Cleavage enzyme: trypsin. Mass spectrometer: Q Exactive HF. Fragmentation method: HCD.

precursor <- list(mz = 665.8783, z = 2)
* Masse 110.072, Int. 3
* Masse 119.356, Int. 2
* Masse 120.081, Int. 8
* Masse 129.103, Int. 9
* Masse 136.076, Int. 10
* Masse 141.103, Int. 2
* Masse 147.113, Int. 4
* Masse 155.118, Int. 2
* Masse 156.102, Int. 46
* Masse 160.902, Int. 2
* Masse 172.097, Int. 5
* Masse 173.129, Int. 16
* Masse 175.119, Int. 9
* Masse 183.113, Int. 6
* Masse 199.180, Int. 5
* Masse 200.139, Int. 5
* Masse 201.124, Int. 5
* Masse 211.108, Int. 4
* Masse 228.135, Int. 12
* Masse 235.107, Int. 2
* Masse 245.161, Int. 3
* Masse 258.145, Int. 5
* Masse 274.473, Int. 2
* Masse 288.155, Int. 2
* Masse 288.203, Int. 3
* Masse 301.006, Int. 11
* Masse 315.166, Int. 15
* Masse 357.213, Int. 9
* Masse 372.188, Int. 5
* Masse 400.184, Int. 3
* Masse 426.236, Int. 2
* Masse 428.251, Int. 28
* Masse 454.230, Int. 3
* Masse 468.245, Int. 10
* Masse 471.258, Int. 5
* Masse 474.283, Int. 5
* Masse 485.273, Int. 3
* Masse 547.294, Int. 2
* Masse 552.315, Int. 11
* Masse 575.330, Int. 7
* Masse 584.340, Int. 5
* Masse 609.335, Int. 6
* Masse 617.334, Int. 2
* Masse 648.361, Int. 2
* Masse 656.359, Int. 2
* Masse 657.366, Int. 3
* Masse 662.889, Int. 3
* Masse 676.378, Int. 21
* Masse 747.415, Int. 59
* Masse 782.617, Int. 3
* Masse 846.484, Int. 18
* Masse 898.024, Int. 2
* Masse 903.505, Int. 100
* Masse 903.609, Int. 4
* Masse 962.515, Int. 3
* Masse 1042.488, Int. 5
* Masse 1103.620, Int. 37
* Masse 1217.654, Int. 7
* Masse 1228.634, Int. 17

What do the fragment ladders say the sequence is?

The 2+ precursor ion, m/z 665.8783, has neutral mass 1329.742 Da.

We read the y series from the C-terminus, starting from water plus a proton (19.018):
y1 175.119: +156.101 = R
y2 288.203: +113.084 = L/I
y3 474.283: +186.080 = W
y4 575.330: +101.047 = T
y5 676.378: +101.048 = T
y6 747.415: +71.037 = A
y7 846.484: +99.069 = V
y8 903.505: +57.021 = G
y? 1103.620: +200.115 = maybe L/I + S, or T + V; order not shown
y? 1217.654: +114.034 = N
Going from the last y ion to the whole peptide (MH+): 113.10 = L/I

From a start of one proton (1.007), the b ions read from the N-terminal end:
b2 228.135: +227.128 = maybe A + R, or L/I + N, or Q + V; order not shown
b? 428.251: +200.116 = maybe L/I + S, or T + V; order not shown
b? 485.273: +57.022 = G
b? 584.340: +99.067 = V

That gives LN{200.116}GVATTWLR; these steps do not settle the rest. L = Leu or Ile.

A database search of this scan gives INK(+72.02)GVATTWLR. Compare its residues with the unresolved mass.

K(+72.02) weighs 200.116, for the gap of 200.116.
Its calculated mass is 1329.740 Da, and the precursor gives 1329.742.

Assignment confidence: fairly high, 90%
Labelled peaks: 175.12 y1+ | 288.20 y2+ | 474.28 y3+ | 575.33 y4+ | 676.38 y5+ | 747.42 y6+ | 846.48 y7+ | 903.51 y8+ | 1103.62 y9+ | 552.32 y9++ | 1217.65 y10+ | 609.34 y10++ | 228.14 b2+ | 428.25 b3+ | 485.27 b4+ | 584.34 b5+ | 211.11 b2-NH3+ | 468.25 b4-NH3+ | 200.14 a2+ | 657.37 p-NH3++ | 258.15 int K(+72.02)G | 315.17 int NK(+72.02) | 357.21 int K(+72.02)GV | 372.19 int NK(+72.02)G | 471.26 int NK(+72.02)GV